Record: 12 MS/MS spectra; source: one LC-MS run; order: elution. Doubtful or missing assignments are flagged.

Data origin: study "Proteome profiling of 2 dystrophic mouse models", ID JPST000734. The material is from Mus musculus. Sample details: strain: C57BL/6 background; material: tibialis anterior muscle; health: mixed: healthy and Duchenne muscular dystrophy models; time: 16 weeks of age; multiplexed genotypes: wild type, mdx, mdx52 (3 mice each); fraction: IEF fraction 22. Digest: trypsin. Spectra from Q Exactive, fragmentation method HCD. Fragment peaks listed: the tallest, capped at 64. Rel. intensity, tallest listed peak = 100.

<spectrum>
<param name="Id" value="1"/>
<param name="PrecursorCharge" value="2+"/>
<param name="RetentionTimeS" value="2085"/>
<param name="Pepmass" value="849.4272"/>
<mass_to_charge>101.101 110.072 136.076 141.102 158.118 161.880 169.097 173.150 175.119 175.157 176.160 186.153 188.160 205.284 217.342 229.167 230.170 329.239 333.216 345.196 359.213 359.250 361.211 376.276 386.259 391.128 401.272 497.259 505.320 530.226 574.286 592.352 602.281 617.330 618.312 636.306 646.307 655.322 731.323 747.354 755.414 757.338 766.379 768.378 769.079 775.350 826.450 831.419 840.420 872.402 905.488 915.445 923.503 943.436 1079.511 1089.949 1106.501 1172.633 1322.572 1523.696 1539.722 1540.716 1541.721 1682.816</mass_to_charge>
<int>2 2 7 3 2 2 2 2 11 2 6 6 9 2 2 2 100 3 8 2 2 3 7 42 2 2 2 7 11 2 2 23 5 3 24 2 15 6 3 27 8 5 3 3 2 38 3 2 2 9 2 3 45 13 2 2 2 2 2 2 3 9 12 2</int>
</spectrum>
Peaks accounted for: {"376.28": "y1 +K[TMT6plex]", "505.32": "y2 +E", "592.35": "y3 +S", "755.41": "y4 +Y", "826.45": "y5 +A", "923.50": "y6 +P", "361.21": "b1 +[TMT6plex]-M", "646.31": "b4 +D[Dehydrated]ST", "775.35": "b5 +E", "872.40": "b6 +P", "943.44": "b7 +A", "1106.50": "b8 +Y", "1322.57": "b10 +SE", "359.25": "y1-NH3", "905.49": "y6-H2O", "757.34": "b5-H2O", "333.22": "a1", "618.31": "a4", "747.35": "a5", "915.45": "a7", "840.42": "precursor-H2O^2", "141.10": "internal PA-CO", "169.10": "internal PA", "136.08": "Imm-Y", "230.17": "whole tag"}
Leading candidate: [TMT6plex]-MD[Dehydrated]STEPAYSEK[TMT6plex] (confidence 0.60); [TMT6plex]-MDS[Dehydrated]TEPAYSEK[TMT6plex] (confidence 0.15); [TMT6plex]-MDSTE[Dehydrated]PAYSEK[TMT6plex] (confidence 0.10); [TMT6plex]-MDST[Dehydrated]EPAYSEK[TMT6plex] (confidence 0.05)
Too few site-determining ions to place the modification firmly.

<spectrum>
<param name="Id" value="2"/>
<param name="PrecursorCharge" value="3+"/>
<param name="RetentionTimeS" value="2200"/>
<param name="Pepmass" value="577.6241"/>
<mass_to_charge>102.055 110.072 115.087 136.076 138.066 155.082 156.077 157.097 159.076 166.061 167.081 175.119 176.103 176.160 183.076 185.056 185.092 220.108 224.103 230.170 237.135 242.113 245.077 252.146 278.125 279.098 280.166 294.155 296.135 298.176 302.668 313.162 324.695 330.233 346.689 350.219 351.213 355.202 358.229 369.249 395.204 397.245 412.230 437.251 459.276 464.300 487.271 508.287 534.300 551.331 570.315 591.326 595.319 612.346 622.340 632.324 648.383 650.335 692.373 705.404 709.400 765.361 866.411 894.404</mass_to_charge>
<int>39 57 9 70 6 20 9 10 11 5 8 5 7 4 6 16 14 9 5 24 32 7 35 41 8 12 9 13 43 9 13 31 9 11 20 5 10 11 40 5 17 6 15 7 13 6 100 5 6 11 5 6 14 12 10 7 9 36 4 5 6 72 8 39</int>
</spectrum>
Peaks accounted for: {"176.10": "y1 +R[Deamidated]", "313.16": "y2 +H", "412.23": "y3 +V", "612.35": "y5 +SI", "709.40": "y6 +P", "355.20": "y6^2", "358.23": "b1 +[TMT6plex]-Q", "487.27": "b2 +E", "650.34": "b3 +Y", "765.36": "b4 +D", "894.40": "b5 +E", "159.08": "y1-NH3", "296.14": "y2-NH3", "395.20": "y3-NH3", "508.29": "y4-NH3", "595.32": "y5-NH3", "692.37": "y6-NH3", "346.69": "y6-NH3^2", "632.32": "b3-H2O", "330.23": "a1", "459.28": "a2", "622.34": "a3", "866.41": "a5", "155.08": "internal GP", "157.10": "internal PS-CO", "167.08": "internal PS-H2O", "185.09": "internal PS", "224.10": "internal GPS-H2O", "237.14": "internal VH", "242.11": "internal GPS", "245.08": "internal DE", "279.10": "internal YD", "280.17": "internal PSI-H2O", "298.18": "internal PSI", "350.22": "internal IVH", "397.25": "internal PSIV", "437.25": "internal SIVH", "534.30": "internal PSIVH", "102.06": "Imm-E", "110.07": "Imm-H", "136.08": "Imm-Y", "230.17": "whole tag"}
Leading candidate: [TMT6plex]-QEYDEAGPSIVHR[Deamidated] (confidence 0.90)
Intensity explained: 81%; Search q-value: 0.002

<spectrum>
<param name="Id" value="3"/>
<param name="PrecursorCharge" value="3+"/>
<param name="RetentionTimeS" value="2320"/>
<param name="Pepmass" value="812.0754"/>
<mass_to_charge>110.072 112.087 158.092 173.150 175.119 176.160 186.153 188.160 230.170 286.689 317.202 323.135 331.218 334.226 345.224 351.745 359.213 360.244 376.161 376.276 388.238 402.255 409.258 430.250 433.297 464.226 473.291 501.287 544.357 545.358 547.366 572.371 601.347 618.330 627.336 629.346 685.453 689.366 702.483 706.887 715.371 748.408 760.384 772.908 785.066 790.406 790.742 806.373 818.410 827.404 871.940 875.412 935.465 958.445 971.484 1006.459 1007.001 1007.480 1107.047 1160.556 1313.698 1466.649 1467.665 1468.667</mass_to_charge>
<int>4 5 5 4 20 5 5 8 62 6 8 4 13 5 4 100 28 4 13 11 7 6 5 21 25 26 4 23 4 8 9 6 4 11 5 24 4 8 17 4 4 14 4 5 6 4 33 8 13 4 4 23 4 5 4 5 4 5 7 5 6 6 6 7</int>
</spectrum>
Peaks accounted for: {"376.28": "y1 +K[TMT6plex]", "433.30": "y2 +G", "702.48": "y4 +LR", "351.75": "y4^2", "409.26": "y5^2 +D", "1313.70": "y10", "706.89": "y11^2 +V", "359.21": "b1 +[TMT6plex]-E", "430.25": "b2 +A", "501.29": "b3 +A", "629.35": "b4 +Q", "760.38": "b5 +M", "875.41": "b6 +D", "572.37": "y3-NH3", "286.69": "y3-NH3^2", "685.45": "y4-NH3", "958.45": "b7-CH4SO", "331.22": "a1", "402.26": "a2", "473.29": "a3", "601.35": "a4", "790.74": "precursor-CH4SO^3", "112.09": "Imm-R-NH3", "230.17": "whole tag"}
Leading candidate: [TMT6plex]-EAAQMDM[Oxidation]VND[Dehydrated]GVEDLRGK[TMT6plex] (confidence 0.60); [TMT6plex]-EAAQMDM[Oxidation]VNDGVE[Dehydrated]DLRGK[TMT6plex] (confidence 0.10); [TMT6plex]-EAAQMDM[Oxidation]VNDGVED[Dehydrated]LRGK[TMT6plex] (confidence 0.10); other (confidence 0.20)
Too few site-determining ions to place the modification firmly.

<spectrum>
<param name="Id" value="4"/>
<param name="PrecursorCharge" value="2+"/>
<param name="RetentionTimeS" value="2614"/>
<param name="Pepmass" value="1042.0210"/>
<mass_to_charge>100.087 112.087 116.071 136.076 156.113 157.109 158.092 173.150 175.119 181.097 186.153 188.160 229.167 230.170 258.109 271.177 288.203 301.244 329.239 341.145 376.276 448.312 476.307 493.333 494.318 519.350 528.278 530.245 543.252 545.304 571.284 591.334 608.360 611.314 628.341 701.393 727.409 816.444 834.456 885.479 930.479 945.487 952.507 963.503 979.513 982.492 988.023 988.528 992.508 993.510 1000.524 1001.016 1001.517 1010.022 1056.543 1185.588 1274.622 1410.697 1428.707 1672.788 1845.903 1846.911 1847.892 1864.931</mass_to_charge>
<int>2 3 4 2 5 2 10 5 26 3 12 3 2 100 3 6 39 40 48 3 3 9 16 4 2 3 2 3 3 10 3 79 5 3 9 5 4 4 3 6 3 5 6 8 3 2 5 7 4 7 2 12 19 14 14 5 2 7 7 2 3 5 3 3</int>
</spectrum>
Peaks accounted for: {"175.12": "y1 +R", "288.20": "y2 +L", "545.30": "y5 +GAE", "329.24": "b1 +[TMT6plex]-V", "476.31": "b2 +F", "591.33": "b3 +D", "157.11": "y1-H2O", "158.09": "y1-NH3", "271.18": "y2-NH3", "528.28": "y5-NH3", "930.48": "b5-H2O", "301.24": "a1", "448.31": "a2", "258.11": "internal GAE", "112.09": "Imm-R-NH3", "230.17": "whole tag"}
Leading candidate: [TMT6plex]-VFDK[Succinyl]ESNGTVMGAELR via the M+1 peak (confidence 0.35); other (confidence 0.65)

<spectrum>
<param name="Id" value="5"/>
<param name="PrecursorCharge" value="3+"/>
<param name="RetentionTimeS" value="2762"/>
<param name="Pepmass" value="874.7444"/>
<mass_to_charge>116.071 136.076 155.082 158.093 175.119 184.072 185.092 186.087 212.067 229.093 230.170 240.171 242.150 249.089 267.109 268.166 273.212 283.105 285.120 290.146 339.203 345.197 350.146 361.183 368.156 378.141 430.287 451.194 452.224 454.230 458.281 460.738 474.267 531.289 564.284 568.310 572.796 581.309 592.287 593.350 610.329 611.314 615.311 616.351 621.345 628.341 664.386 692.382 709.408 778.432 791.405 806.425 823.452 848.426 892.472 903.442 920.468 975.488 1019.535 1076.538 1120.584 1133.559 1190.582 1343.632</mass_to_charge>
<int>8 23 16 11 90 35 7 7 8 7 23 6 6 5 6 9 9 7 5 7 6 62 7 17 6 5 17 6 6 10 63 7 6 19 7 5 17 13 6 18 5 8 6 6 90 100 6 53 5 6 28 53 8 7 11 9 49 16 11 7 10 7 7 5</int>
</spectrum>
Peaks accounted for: {"345.20": "b1 +[TMT6plex]-D", "458.28": "b2 +L", "621.35": "b3 +Y", "692.38": "b4 +A", "806.43": "b5 +N", "920.47": "b6 +N", "1019.54": "b7 +V", "903.44": "b6-NH3", "1133.56": "b8-NH3", "430.29": "a2", "593.35": "a3", "664.39": "a4", "778.43": "a5", "892.47": "a6", "155.08": "internal PG", "158.09": "internal AN-CO", "186.09": "internal AN", "229.09": "internal NN", "242.15": "internal GIA", "249.09": "internal TM[Oxidation]", "268.17": "internal PGI", "339.20": "internal PGIA", "454.23": "internal PGIAD", "610.33": "internal PGIADR", "136.08": "Imm-Y", "230.17": "whole tag"}
Leading candidate: [TMT6plex]-DLYANNVMSGGTTM[Oxidation]YPGIADRM (confidence 0.35); [TMT6plex]-DLYANNVMSGGTTMYP[Oxidation]GIADRM (confidence 0.20); [TMT6plex]-DLYANNVM[Oxidation]SGGTTMYPGIADRM (confidence 0.20); other (confidence 0.25)
Too few site-determining ions to place the modification firmly.

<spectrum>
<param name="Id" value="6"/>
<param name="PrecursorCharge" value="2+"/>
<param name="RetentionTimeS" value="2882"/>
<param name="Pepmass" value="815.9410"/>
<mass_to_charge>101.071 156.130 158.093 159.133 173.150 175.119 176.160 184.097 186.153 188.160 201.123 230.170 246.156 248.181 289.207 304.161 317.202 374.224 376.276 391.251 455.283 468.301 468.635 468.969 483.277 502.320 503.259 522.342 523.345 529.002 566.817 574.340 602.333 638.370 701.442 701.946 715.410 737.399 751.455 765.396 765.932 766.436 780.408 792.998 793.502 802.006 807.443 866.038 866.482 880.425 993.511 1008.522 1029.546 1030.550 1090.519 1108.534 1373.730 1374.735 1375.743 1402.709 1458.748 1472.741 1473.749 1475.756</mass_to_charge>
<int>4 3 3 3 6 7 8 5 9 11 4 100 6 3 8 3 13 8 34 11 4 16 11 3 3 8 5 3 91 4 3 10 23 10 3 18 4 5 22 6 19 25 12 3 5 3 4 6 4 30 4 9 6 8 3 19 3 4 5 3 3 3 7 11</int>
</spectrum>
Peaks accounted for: {"376.28": "y1 +K[TMT6plex]", "523.35": "y2 +F", "638.37": "y3 +D", "751.46": "y4 +L", "866.48": "y5 +D", "1029.55": "y6 +Y", "317.20": "b1 +[TMT6plex]-S", "374.22": "b2 +G", "602.33": "b3 +K[Succinyl]", "765.40": "b4 +Y", "880.43": "b5 +D", "993.51": "b6 +L", "1108.53": "b7 +D", "1090.52": "b7-H2O", "289.21": "a1", "574.34": "a3", "737.40": "a4", "230.17": "whole tag"}
Leading candidate: [TMT6plex]-SGK[Succinyl]YDLDFK[TMT6plex] (confidence 0.90)
Intensity explained: 57%; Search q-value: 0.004

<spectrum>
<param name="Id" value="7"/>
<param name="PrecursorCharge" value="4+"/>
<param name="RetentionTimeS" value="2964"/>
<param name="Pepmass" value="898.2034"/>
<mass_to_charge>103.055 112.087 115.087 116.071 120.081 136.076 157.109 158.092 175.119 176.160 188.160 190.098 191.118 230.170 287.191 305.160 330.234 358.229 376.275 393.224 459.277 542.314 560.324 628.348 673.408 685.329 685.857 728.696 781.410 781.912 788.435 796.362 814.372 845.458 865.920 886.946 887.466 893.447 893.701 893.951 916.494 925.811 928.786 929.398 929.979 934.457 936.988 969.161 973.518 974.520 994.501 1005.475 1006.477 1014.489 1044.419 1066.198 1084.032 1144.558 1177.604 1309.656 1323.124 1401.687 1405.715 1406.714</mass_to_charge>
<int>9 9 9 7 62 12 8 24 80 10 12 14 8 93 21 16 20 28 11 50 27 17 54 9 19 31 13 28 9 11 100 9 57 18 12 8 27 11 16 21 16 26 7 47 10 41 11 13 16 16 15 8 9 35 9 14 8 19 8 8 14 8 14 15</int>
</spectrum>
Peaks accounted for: {"175.12": "y1 +R", "393.22": "y3 +AF", "685.33": "y5 +YE", "814.37": "y6 +E", "929.40": "y7 +D", "1044.42": "y8 +D", "865.92": "y12^2", "1014.49": "y15^2 +PAE", "728.70": "y16^3 +R", "934.46": "y23^3", "287.19": "b1 +[TMT6plex]-G", "358.23": "b2 +A", "459.28": "b3 +T", "560.32": "b4 +T", "673.41": "b5 +I", "788.44": "b6 +D", "845.46": "b7 +G", "916.49": "b8 +A", "973.52": "b9 +G", "1177.60": "b11 +FG", "1405.72": "b13 +ID", "781.41": "b14^2 +R", "929.98": "b17^2 +PAE", "887.47": "b22^3", "925.81": "b23^3 +D", "1066.20": "b26^3 +EYE", "157.11": "y1-H2O", "158.09": "y1-NH3", "305.16": "y2-NH3", "796.36": "y6-H2O", "1084.03": "y16-NH3^2", "542.31": "b4-H2O", "330.23": "a2", "893.45": "precursor-H2O^4", "893.70": "precursor-NH3^4", "112.09": "Imm-R-NH3", "120.08": "Imm-F", "136.08": "Imm-Y", "230.17": "whole tag", "781.91": "b14^2+i", "893.95": "precursor-NH3^4+i", "974.52": "b9+i", "1406.71": "b13+i"}
Leading candidate: [TMT6plex]-GATTIDGAGFGIDRPAELSK[TMT6plex]EDDEYEAFR via the M+1 peak (confidence 0.99)
Intensity explained: 84%; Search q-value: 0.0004

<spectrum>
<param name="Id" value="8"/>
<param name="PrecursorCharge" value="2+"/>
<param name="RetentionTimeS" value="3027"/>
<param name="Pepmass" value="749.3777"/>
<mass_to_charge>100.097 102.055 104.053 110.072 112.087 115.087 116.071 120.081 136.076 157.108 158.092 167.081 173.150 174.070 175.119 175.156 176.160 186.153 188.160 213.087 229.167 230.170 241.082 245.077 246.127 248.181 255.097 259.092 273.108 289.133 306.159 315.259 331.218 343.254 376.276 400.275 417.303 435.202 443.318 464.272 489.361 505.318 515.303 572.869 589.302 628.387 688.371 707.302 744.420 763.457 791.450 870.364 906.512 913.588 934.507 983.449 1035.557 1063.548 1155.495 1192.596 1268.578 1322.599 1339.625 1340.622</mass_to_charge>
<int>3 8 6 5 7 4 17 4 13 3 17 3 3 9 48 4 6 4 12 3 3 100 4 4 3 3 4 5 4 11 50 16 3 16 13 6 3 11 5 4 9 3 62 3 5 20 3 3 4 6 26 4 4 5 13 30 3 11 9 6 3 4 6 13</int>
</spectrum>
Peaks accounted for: {"175.12": "y1 +R", "306.16": "y2 +M", "435.20": "y3 +E", "707.30": "y5 +E[Methyl]E", "870.36": "y6 +Y", "983.45": "y7 +L", "1155.50": "y9 +GD", "343.25": "b1 +[TMT6plex]-L", "400.28": "b2 +G", "515.30": "b3 +D", "628.39": "b4 +L", "791.45": "b5 +Y", "934.51": "b6 +E[Methyl]", "1063.55": "b7 +E", "1192.60": "b8 +E", "157.11": "y1-H2O", "158.09": "y1-NH3", "289.13": "y2-NH3", "315.26": "a1", "763.46": "a5", "906.51": "a6", "1035.56": "a7", "241.08": "internal EE-H2O", "255.10": "internal E[Methyl]E-H2O", "259.09": "internal EE", "273.11": "internal E[Methyl]E", "102.06": "Imm-E", "104.05": "Imm-M", "112.09": "Imm-R-NH3", "136.08": "Imm-Y", "230.17": "whole tag"}
Leading candidate: [TMT6plex]-LGDLYE[Methyl]EEMR (confidence 0.85); other (confidence 0.15)
Intensity explained: 75%; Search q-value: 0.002

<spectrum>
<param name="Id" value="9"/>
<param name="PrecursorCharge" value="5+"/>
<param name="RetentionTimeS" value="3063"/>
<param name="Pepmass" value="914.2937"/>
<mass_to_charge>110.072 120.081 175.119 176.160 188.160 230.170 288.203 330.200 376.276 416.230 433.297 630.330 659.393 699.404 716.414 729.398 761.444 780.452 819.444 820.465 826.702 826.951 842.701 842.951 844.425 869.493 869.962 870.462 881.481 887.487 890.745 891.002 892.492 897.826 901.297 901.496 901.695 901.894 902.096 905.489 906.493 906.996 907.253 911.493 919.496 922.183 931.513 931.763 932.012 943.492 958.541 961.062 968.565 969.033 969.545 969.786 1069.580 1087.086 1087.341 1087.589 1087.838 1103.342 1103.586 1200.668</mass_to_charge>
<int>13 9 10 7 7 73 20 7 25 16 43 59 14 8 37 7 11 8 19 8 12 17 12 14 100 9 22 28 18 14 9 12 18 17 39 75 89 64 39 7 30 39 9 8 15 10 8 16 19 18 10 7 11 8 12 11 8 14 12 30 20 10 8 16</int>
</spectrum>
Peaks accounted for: {"376.28": "y1 +K[TMT6plex]", "433.30": "y2 +G", "659.39": "y4 +PE", "330.20": "y4^2", "716.41": "y5 +G", "958.54": "y7 +IE", "1087.59": "y8 +E", "1200.67": "y9 +I", "416.23": "b2 +[TMT6plex]-GE", "630.33": "b4 +VD", "729.40": "b5 +V", "844.43": "b6 +D", "943.49": "b7 +V", "699.40": "b9^2 +PK[TMT6plex]", "820.47": "b11^2 +LE", "906.49": "b13^2 +GD", "761.44": "b15^3 +LK[TMT6plex]", "780.45": "b16^3 +G", "922.18": "b20^3", "1069.58": "y8-H2O", "819.44": "y13-H2O^2", "901.30": "precursor-CH4SO^5", "869.49": "internal PK[TMT6plex]LEGD", "230.17": "whole tag", "901.50": "precursor-CH4SO^5+i", "901.70": "precursor-CH4SO^5+2i", "901.89": "precursor-CH4SO^5+3i", "907.00": "b13^2+i"}
Leading candidate: [TMT6plex]-GEVDVDVPK[TMT6plex]LEGDLK[TMT6plex]GPNVDM[Oxidation]SRPDIEIEGPEGK[TMT6plex] via the M+1 peak (confidence 0.65); [TMT6plex]-GEVDVDVPK[TMT6plex]LEGDLK[TMT6plex]GPN[Deamidated]VDM[Oxidation]SRPDIEIEGPEGK[TMT6plex] (confidence 0.15); [TMT6plex]-GEVDVDVPK[TMT6plex]LEGDLK[TMT6plex]GP[Oxidation]NVDMSRPDIEIEGPEGK[TMT6plex] via the M+1 peak (confidence 0.05); [TMT6plex]-GEVDVDVPK[TMT6plex]LEGDLK[TMT6plex]GPNVDMSRP[Oxidation]DIEIEGPEGK[TMT6plex] via the M+1 peak (confidence 0.05)

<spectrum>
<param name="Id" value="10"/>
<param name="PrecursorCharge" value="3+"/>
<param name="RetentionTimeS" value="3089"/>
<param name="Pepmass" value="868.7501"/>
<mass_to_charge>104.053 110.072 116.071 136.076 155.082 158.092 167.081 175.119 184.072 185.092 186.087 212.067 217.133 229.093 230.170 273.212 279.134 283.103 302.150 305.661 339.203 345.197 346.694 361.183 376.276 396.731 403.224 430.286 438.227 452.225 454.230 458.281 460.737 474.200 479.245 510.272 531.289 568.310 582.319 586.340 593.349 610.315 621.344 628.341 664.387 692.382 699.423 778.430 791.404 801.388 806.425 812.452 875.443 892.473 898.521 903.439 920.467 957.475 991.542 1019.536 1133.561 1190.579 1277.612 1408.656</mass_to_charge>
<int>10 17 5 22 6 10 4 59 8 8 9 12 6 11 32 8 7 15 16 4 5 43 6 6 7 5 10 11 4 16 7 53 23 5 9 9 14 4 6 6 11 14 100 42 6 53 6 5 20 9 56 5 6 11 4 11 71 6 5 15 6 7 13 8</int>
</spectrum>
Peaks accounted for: {"345.20": "b1 +[TMT6plex]-D", "458.28": "b2 +L", "621.34": "b3 +Y", "692.38": "b4 +A", "806.43": "b5 +N", "920.47": "b6 +N", "1019.54": "b7 +V", "1408.66": "y14-CH4SO", "903.44": "b6-NH3", "430.29": "a2", "593.35": "a3", "664.39": "a4", "778.43": "a5", "892.47": "a6", "991.54": "a7", "155.08": "internal PG", "158.09": "internal AN-CO", "186.09": "internal AN", "229.09": "internal NN", "339.20": "internal PGIA", "454.23": "internal PGIAD", "104.05": "Imm-M", "136.08": "Imm-Y", "230.17": "whole tag"}
Leading candidate: [TMT6plex]-DLYANNVLSGGTTM[Oxidation]YPGIADRM (confidence 0.40); [TMT6plex]-DLYANNVLSGGTTMYP[Oxidation]GIADRM (confidence 0.30); other (confidence 0.30)
Too few site-determining ions to place the modification firmly.

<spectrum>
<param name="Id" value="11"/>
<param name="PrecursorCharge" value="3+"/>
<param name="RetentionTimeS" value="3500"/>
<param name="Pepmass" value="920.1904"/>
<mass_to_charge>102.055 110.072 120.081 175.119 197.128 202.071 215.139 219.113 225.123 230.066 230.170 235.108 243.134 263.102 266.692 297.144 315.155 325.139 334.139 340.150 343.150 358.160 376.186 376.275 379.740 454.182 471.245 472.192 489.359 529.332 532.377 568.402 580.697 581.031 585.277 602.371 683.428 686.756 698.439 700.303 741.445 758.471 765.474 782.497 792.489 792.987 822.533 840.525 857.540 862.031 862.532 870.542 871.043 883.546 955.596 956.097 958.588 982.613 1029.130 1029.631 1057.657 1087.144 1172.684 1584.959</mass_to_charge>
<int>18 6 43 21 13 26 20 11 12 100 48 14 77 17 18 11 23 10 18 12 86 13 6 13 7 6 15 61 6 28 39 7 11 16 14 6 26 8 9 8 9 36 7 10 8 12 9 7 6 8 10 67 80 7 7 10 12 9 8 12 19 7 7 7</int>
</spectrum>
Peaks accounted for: {"175.12": "y1 +R", "532.38": "y2 +K[TMT6plex]", "266.69": "y2^2", "758.47": "y4 +PE", "379.74": "y4^2", "857.54": "y5 +V", "958.59": "y6 +T", "1057.66": "y7 +V", "529.33": "y7^2", "1172.68": "y8 +D", "741.45": "y4-NH3", "102.06": "Imm-E", "120.08": "Imm-F", "230.17": "whole tag"}
Leading candidate: [TMT6plex]-EIELDFAVPLK[Succinyl]DVTVPEK[TMT6plex]R via the M+2 peak (confidence 0.40); other (confidence 0.60)

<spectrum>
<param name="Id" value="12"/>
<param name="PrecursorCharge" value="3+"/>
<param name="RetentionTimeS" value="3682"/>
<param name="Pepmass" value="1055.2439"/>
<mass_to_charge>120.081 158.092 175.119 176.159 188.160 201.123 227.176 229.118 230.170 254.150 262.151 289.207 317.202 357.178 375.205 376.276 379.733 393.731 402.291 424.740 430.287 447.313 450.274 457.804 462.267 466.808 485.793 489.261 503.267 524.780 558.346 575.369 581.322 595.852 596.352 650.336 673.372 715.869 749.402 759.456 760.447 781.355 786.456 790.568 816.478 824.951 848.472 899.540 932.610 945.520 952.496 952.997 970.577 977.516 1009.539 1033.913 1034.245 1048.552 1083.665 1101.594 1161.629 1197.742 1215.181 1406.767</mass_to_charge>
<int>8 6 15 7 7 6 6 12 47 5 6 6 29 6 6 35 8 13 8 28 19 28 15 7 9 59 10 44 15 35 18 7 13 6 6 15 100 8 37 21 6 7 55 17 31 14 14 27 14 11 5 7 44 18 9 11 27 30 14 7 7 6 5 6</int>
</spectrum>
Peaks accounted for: {"175.12": "y1 +R", "262.15": "y2 +S", "462.27": "y4 +TV", "932.61": "y6 +K[TMT6plex]L", "466.81": "y6^2", "595.85": "y8^2 +E[Methyl]D", "1406.77": "y10 +SE", "824.95": "y12^2 +EL", "317.20": "b1 +[TMT6plex]-S", "430.29": "b2 +L", "558.35": "b3 +Q", "673.37": "b4 +D", "786.46": "b5 +I", "899.54": "b6 +I", "970.58": "b7 +A", "1083.67": "b8 +I", "158.09": "y1-NH3", "457.80": "y6-H2O^2", "289.21": "a1", "402.29": "a2", "1033.91": "precursor-CH4SO^3", "201.12": "internal LS", "227.18": "internal II", "229.12": "internal DI", "357.18": "internal LQD", "230.17": "whole tag", "596.35": "y8^2+i", "1034.25": "precursor-CH4SO^3+i"}
Leading candidate: [TMT6plex]-SLQDIIAILGM[Oxidation]DELSEE[Methyl]DK[TMT6plex]LTVSR (confidence 0.55); [TMT6plex]-SLQDIIAILGM[Oxidation]DELSE[Methyl]EDK[TMT6plex]LTVSR (confidence 0.20); [TMT6plex]-SLQDIIAILGM[Oxidation]DELSEED[Methyl]K[TMT6plex]LTVSR (confidence 0.15)
Too few site-determining ions to place the modification firmly.